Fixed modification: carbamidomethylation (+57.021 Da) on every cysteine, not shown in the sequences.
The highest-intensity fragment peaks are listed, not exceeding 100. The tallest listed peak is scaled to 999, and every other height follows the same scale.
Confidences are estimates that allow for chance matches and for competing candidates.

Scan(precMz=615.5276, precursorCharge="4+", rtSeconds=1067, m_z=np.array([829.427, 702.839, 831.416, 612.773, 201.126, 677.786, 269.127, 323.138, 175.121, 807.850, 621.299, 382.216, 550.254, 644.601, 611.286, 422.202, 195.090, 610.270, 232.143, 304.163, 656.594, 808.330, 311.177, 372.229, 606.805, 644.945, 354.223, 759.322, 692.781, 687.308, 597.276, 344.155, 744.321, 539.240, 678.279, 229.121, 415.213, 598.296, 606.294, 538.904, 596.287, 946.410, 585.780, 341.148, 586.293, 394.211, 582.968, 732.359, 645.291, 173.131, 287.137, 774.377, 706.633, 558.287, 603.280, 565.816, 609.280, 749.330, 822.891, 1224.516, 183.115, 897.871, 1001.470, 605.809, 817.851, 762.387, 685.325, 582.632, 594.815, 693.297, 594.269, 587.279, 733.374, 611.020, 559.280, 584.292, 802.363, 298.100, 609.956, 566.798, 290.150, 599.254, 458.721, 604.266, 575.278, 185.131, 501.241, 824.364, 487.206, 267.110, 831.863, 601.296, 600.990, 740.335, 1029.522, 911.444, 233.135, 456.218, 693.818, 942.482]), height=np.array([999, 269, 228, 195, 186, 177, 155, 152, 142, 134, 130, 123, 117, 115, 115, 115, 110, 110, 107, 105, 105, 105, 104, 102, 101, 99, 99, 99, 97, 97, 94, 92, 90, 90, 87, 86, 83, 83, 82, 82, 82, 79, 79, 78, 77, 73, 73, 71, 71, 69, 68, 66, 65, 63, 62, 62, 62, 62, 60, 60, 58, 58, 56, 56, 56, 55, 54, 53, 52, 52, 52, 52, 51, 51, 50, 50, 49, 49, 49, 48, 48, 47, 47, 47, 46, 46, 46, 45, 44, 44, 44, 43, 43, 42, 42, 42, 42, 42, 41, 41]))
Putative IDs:
#1 EVLWHCHLCPSSEHHQSCR - 0.99
Modifications: only the fixed ones | Calculated mass: 2458.0477 Da | Mass error: +13.6 ppm | Share of listed intensity explained: 20% | Cleavages seen: 12 of 18 | Protein: Isoform Delta of Poliovirus receptor (PVR, P15151-4) | Protein positions: 373-391 | Precursor neutral mass: 2458.081 Da
Assignments:
y1	175.121
a2	201.126
b2	229.121
y4-NH3(2+)	267.110
y5(2+)	344.155
y4	550.254
b9-H2O(2+)	609.280
p-H2O(4+)	611.020
y10(2+)	612.773
y15(3+)	644.601
y5	687.308
y11(2+)	692.781
y16(3+)	706.633
y17(3+)	744.321
y12(2+)	749.330
y13(2+)	817.851
y6	824.364
y14(2+)	897.871
b15-H2O(2+)	946.410
y10	1224.516

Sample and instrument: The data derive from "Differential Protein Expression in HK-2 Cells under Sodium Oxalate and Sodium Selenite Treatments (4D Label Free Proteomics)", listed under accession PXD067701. Derived from Homo sapiens. The protease here was trypsin. Acquisition: HCD on Q Exactive.